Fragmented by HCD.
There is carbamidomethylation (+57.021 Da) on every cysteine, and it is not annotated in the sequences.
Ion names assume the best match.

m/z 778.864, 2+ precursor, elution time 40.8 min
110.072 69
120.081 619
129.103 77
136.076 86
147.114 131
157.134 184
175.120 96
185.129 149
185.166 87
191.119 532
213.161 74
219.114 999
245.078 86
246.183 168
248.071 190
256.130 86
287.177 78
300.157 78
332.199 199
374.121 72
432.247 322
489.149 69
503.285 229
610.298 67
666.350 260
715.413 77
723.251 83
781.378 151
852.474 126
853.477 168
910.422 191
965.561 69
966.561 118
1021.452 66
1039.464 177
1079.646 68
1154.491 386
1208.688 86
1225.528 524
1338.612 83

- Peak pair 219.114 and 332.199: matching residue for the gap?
  A difference of 113.085 is observed; it matches leucine or isoleucine (L/I), residue mass 113.084.

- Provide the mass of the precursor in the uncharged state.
  1555.713 Da, found by subtracting 1.00728 from the m/z and multiplying the difference by 2.

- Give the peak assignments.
  147.114 y1 +K, 246.183 y2 +V, 432.247 y4 +GE, 503.285 y5 +A, 666.350 y6 +Y, 781.378 y7 +D, 910.422 y8 +E, 1039.464 y9 +E, 1154.491 y10 +D, 1225.528 y11 +A, 1338.612 y12 +I, 219.114 b2 +FA, 332.199 b3 +I, 129.103 y1-H2O, 1021.452 y9-H2O, 191.119 a2, 157.134 int(AI-CO), 185.129 int(AI), 245.078 int(DE), 300.157 int(IAD), 374.121 int(DEE), 489.149 int(DEED), 120.081 imm. F, 136.076 imm. Y

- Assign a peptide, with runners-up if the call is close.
  FAIADEEDYAGEVK
Confidence: 0.99

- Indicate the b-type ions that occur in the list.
  b2 and b3.

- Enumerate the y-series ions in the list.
  y1, y2, y4, y5, y6, y7, y8, y9, y10, y11 and y12.

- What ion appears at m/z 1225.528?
  The peak at m/z 1225.528 is the ion y11, which here means the last 11 residues (ADEEDYAGEVK), charge 1+.